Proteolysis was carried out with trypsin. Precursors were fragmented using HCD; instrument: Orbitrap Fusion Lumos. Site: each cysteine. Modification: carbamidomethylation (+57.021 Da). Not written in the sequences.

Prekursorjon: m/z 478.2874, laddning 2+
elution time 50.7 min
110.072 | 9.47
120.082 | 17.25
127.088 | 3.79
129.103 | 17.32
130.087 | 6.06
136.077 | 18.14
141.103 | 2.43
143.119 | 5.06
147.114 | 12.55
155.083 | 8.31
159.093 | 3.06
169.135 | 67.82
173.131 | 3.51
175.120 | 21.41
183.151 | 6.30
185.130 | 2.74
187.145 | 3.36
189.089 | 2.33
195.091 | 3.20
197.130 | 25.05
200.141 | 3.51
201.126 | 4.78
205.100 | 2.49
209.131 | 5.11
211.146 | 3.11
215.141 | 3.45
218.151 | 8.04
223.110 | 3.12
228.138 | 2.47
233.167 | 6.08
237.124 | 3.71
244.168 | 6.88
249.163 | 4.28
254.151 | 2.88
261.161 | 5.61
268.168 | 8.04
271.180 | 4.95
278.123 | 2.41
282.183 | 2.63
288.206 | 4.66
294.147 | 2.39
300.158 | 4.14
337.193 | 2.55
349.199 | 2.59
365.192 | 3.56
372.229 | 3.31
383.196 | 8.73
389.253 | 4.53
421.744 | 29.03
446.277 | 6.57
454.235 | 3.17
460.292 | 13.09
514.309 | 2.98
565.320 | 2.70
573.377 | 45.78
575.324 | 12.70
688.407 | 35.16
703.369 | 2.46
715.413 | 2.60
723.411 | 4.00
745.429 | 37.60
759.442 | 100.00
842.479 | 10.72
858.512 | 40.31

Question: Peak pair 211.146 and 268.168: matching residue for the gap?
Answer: The step is 57.022; glycine (G) has residue mass 57.021 and matches it.

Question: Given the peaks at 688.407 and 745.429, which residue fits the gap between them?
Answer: Gap of 57.022 observed, consistent with residue mass 57.021 for glycine (G).

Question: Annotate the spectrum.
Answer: {"y1 +R": 175.120, "y4 +ATV": 446.277, "y5 +Q(+0.98)": 575.324, "y6 +L": 688.407, "y7 +G": 745.429, "y8 +P": 842.479, "y8²⁺": 421.744, "b2 +LP": 211.146, "b3 +G": 268.168, "a2": 183.151, "int. GLQ(+0.98)": 300.158}

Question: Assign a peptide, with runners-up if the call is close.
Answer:
1. LPGLQ(+0.98)ATVR | secure

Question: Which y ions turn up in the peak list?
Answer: y1, y4, y5, y6, y7 and y8.

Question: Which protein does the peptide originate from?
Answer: Nuclear pore complex protein Nup205 (NUP205, Q92621), residues 322 to 330.